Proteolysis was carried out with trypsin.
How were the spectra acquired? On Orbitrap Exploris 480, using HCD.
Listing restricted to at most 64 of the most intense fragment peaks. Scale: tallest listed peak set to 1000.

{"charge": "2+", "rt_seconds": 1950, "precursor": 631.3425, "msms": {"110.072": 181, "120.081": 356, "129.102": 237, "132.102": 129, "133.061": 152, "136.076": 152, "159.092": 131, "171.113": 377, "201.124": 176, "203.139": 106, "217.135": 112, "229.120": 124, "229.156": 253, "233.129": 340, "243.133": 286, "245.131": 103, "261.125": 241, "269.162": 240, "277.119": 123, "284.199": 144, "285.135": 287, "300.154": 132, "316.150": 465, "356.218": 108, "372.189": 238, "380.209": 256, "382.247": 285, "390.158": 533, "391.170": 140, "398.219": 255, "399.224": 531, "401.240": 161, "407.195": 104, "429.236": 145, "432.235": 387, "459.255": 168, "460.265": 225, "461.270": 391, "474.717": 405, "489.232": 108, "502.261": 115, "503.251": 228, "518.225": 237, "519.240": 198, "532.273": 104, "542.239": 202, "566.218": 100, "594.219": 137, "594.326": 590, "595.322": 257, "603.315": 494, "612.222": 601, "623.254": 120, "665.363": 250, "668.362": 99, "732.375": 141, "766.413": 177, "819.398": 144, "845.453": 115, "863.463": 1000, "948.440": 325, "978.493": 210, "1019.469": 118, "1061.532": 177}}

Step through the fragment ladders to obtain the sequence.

The precursor has m/z 631.3425 and charge 2+, which gives a neutral mass of 1260.670 Da.

y series, reading in from the C-terminus, initial value water plus a proton (19.018):
y1 132.102: +113.084 = L/I
y2 269.162: +137.060 = H
y3 382.247: +113.085 = L/I
y5 594.326: +212.079 = a gap (could be D + P, in either order)
y6 665.363: +71.037 = A
y7 766.413: +101.050 = T
y8 863.463: +97.050 = P
y9 978.493: +115.030 = D
Interval from the last y ion to the full peptide (MH+): 283.18 = an unresolved gap

b ladder, starting at 1.007 for a proton, read from the N-terminus:
b2 171.113: +170.106 = a gap (could be A + V, or G + L/I, in either order)
b3 284.199: +113.086 = L/I
b4 399.224: +115.025 = D
b? 668.362: +269.138 = an unresolved gap

That gives <170.106>LDPTA<212.079>LHL; these steps do not settle the rest. L is written for L/I.

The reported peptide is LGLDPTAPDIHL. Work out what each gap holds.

170.106 = LG (calculated 170.106)
212.079 = PD (calculated 212.080)
Peptide mass: 1260.671 Da (calculated).

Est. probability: 0.99
Fragment ions:
863.463 y8
594.326 y5
399.224 b4
432.235 y8++
171.113 b2
382.247 y3
665.363 y6
269.162 y2
978.493 y9
110.072 H immonium
766.413 y7
284.199 b3
132.102 y1
845.453 y8-H2O
668.362 b7